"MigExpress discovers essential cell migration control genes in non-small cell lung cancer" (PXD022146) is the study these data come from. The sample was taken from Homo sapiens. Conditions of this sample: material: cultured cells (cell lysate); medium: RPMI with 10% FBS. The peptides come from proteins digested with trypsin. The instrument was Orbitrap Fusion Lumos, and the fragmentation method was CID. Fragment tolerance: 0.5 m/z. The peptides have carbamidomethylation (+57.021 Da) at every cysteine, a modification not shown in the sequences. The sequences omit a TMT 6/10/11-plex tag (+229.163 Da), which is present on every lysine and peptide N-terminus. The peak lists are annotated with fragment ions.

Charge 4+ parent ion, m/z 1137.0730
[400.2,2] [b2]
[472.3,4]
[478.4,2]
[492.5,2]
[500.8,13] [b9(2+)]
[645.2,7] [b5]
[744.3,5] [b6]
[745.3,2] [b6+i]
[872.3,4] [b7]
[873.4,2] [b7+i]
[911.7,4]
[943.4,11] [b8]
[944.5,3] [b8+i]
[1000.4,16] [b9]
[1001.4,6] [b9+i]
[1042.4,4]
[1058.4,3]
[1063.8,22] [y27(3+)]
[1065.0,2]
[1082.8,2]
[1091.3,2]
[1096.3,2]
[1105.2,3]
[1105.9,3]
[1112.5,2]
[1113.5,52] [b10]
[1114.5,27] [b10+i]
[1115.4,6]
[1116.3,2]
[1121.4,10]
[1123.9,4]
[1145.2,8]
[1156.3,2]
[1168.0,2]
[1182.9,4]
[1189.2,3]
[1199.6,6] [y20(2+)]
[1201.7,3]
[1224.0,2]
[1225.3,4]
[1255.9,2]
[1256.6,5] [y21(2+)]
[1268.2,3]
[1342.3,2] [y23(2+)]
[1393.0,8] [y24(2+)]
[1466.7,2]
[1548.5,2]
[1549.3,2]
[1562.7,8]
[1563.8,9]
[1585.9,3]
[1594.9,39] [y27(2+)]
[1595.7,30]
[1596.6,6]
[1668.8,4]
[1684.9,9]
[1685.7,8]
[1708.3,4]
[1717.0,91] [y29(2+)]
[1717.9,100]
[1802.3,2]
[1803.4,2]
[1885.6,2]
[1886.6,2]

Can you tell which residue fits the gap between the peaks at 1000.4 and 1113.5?
The residue mass of leucine or isoleucine (L/I) is 113.1, which matches the gap of 113.1.

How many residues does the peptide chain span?
Residues: 39.

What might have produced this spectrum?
{"AVSTGVQAGIPM[Oxidation]PCFTTALSFYDGYRHEM[Oxidation]LPASLIQAQR": "almost certain"}

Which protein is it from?
6-phosphogluconate dehydrogenase, decarboxylating (PGD, P52209), residues 409 to 447.